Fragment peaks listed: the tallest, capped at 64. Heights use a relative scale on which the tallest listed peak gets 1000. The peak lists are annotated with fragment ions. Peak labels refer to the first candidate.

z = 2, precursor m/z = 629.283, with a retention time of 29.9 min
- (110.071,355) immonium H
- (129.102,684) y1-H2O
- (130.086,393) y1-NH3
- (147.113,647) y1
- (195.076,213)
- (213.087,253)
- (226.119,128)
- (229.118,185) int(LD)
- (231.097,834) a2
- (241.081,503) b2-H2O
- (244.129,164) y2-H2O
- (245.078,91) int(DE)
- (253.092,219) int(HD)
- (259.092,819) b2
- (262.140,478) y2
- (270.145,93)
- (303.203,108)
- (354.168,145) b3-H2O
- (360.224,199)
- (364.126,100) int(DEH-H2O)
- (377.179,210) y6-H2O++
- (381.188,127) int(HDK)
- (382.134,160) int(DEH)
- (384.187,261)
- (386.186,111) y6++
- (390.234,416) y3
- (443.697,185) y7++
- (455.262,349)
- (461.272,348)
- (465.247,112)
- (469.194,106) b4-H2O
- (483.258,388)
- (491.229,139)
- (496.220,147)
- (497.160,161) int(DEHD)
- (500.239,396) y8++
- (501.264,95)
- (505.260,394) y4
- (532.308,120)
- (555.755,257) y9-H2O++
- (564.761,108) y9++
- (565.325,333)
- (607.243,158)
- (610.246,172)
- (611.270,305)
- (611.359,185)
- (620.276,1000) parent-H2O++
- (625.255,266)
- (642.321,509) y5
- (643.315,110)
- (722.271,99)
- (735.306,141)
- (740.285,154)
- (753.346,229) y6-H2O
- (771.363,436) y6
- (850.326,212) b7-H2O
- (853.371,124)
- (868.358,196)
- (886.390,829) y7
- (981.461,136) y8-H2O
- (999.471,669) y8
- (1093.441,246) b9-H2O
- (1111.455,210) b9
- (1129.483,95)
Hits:
- EELDEHDKDK, 99%
PTMs: none
Formula: C51H80N14O23
Intensity explained: 71%
Bonds covered: 9 of 9
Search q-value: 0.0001
Protein's organism: Mus musculus
Measured neutral mass: 1256.551 Da
Stretches of unproven order: none

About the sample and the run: Sample organism: Mus musculus. The protein sample was treated with trypsin for digestion. Data were collected with HCD fragmentation on Orbitrap Exploris 480.